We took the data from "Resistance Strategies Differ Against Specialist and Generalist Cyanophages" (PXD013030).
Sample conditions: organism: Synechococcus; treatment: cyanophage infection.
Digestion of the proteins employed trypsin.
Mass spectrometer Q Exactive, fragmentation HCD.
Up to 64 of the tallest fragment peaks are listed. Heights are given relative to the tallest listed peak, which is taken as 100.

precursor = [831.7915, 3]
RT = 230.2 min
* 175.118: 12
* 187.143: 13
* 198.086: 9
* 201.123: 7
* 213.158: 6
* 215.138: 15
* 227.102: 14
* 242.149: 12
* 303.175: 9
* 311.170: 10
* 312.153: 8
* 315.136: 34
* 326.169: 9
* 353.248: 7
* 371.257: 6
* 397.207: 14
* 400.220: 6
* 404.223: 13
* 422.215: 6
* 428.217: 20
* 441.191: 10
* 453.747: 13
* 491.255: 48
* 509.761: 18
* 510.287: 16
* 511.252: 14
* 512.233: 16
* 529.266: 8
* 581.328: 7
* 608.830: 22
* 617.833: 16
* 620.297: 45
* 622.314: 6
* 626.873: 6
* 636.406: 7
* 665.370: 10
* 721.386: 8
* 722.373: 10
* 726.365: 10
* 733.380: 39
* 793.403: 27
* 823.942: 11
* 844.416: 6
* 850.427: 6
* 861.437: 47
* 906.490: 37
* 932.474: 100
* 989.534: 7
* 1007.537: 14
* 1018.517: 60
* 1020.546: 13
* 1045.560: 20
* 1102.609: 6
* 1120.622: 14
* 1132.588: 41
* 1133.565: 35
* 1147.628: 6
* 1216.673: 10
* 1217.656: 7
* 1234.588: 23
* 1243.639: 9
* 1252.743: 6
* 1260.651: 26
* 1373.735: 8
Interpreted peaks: 175.118 is y1+ +R; 303.175 is y2+ +Q; 404.223 is y3+ +T; 491.255 is y4+ +S; 620.297 is y5+ +E; 733.380 is y6+ +L; 861.437 is y7+ +Q; 932.474 is y8+ +A; 1045.560 is y9+ +I; 1132.588 is y10+ +S; 1260.651 is y11+ +Q; 1373.735 is y12+ +L; 215.138 is b2+ +LT; 726.365 is b7+; 1007.537 is b10+ +PLA; 1120.622 is b11+ +L; 844.416 is y7-NH3+; 422.215 is y7-H2O++; 622.314 is y11-NH3++; 989.534 is b10-H2O+; 1102.609 is b11-H2O+; 187.143 is a2+; 201.123 is int(SI); 227.102 is int(PE); 242.149 is int(LQ); 326.169 is int(PEV); 397.207 is int(DAPL); 400.220 is int(QSIA); 512.233 is int(PEVDA); 636.406 is int(PLALLQ)
Interpretation: LTPEVDAPLALLQSIAQLESTQR (very strong, 99%)
Mass error: +1.6 ppm | Backbone bonds with an ion: 15 of 22 | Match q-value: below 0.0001 | Measured neutral mass: 2492.353 Da